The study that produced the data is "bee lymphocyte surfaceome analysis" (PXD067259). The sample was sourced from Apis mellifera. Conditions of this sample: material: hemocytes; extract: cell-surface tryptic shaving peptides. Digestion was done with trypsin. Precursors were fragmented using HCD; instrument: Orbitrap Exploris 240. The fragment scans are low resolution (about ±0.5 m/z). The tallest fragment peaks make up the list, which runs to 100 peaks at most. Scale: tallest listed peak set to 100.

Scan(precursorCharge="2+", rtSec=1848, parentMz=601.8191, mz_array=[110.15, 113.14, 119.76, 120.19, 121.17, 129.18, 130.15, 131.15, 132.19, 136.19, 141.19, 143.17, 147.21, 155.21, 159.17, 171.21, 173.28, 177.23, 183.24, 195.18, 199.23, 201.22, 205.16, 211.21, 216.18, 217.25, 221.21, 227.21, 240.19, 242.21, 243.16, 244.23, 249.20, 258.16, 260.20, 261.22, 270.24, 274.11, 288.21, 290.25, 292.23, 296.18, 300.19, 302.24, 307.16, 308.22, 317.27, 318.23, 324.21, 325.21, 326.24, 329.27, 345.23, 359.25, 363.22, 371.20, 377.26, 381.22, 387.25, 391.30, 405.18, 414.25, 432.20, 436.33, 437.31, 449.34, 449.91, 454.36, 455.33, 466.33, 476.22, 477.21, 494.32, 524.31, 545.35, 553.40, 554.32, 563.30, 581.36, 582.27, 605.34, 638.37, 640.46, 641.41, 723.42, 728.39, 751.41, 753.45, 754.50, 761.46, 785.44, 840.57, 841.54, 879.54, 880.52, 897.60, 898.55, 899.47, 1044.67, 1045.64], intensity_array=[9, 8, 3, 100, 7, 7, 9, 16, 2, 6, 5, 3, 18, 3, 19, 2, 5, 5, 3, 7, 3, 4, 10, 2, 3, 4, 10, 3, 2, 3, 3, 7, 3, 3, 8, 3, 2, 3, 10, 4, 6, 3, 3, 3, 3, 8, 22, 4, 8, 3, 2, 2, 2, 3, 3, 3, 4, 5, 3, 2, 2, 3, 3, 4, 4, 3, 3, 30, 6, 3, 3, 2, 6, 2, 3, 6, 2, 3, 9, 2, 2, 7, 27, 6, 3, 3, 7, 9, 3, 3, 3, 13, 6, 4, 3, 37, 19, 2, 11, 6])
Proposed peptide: GTFGSIWHGIK
P(correct): 99%
Mods: none
Molecular formula: C57H83N15O14
Error: -0.6 ppm
Share of listed intensity explained: 57%
Cleavages seen: 9 of 10
Protein match: Chitinase-like protein EN03 isoform X1 (LOC413324, A0A7M7IRR6)
Location: 171-181
Order not shown by the fragments: G1-T2
Fragment ions: y(1) (147.21), y(2) (260.20), y(3) (317.27), y(4) (454.36), y(5) (640.46), y(6) (753.45), y(7) (840.57), y(8) (897.60), y(9) (1044.67), b(4) (363.22), b(6) (563.30), y(1)-18 (129.18), y(1)-17 (130.15), y(4)-18 (436.33), y(8)-18 (879.54), b(2)-18 (141.19), b(3)-18 (288.21), b(4)-18 (345.23), b(6)-18 (545.35), a(2) (131.15), imm H (110.15), imm F (120.19), y(4) 13C (455.33), y(5) 13C (641.41), y(6) 13C (754.50), y(7) 13C (841.54), y(8) 13C (898.55), y(9) 13C (1045.64)